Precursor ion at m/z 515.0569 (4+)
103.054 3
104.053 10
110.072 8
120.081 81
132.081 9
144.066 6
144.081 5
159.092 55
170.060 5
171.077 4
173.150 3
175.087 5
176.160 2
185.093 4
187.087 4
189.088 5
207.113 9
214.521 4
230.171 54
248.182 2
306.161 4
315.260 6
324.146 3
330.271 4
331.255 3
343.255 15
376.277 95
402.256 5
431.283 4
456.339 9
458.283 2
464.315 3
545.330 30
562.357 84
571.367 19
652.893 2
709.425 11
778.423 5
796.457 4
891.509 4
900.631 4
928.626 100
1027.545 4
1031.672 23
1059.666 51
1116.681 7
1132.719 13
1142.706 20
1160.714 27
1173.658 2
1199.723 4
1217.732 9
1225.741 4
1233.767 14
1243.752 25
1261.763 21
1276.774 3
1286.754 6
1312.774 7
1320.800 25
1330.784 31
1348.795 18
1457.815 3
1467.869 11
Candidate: (+229.16)-LLDK(+229.16)MTTSFWK(+229.16), 99%
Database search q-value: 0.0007
Precursor neutral mass: 2056.198 Da
Residues the ladder does not order: none
Peak annotations:
ion	m/z
imm(M)	104.053
imm(F)	120.081
imm(W)	159.092
internal-TS-H2O	171.077
internal-TS	189.088
intact tag	230.171
a(1)	315.260
b(1)	343.255
y(1)	376.277
b(2)	456.339
y(2)-NH3	545.330
y(2)	562.357
b(3)	571.367
y(3)	709.425
y(4)	796.457
a(4)	900.631
b(4)	928.626
a(5)	1031.672
b(5)	1059.666
a(6)	1132.719
b(6)-H2O	1142.706
b(6)	1160.714
a(7)	1233.767
b(7)-H2O	1243.752
b(7)	1261.763
a(8)	1320.800
b(8)-H2O	1330.784
b(8)	1348.795

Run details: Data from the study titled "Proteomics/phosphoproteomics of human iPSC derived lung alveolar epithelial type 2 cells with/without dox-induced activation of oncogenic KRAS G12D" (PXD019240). The sample was prepared from Homo sapiens. The proteins underwent trypsin digestion. The instrument in this experiment was Q Exactive HF-X. Fragment peaks have been charge-reduced to 1+ wherever their charge could be determined.